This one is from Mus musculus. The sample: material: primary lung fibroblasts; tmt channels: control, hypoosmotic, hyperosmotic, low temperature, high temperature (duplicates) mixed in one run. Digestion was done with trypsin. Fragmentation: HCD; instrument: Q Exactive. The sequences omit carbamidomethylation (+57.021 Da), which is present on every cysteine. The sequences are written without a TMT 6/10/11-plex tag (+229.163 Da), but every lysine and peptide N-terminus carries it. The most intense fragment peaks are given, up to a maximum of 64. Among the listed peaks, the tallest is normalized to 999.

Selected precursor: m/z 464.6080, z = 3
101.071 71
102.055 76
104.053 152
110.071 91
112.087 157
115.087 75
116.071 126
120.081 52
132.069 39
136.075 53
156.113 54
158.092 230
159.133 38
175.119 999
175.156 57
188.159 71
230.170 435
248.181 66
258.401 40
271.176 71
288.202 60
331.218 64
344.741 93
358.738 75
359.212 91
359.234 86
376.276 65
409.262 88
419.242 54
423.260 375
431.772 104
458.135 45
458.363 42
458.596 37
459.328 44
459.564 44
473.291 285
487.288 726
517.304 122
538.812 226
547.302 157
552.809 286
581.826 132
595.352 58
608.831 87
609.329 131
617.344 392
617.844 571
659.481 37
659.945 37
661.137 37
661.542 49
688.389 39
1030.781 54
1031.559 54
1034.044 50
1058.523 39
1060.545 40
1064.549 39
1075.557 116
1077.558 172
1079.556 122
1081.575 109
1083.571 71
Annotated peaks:
mz,ion
175.119,y1
487.288,b4^2+
230.170,whole tag
423.260,b3^2+
552.809,b5^2+
158.092,y1-NH3
112.087,immonium R-NH3
547.302,y4
104.053,immonium M
517.304,y6^2+
359.212,b1
102.055,immonium E
358.738,b2^2+
101.071,immonium Q
271.176,y2-NH3
331.218,a1
288.202,y2
419.242,y3
Possible peptides:
* EKEQMLR (confidence 99%)
Modifications: only the fixed ones; Chemical formula: C54[13C]8H108N14[15N]2O17S; Mass error: +1.0 ppm; Intensity explained: 49%; Bonds covered: 6 of 6; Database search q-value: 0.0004; Protein: Ezrin (Ezr, P26040); Residues: 336-342; Precursor neutral mass: 1390.802 Da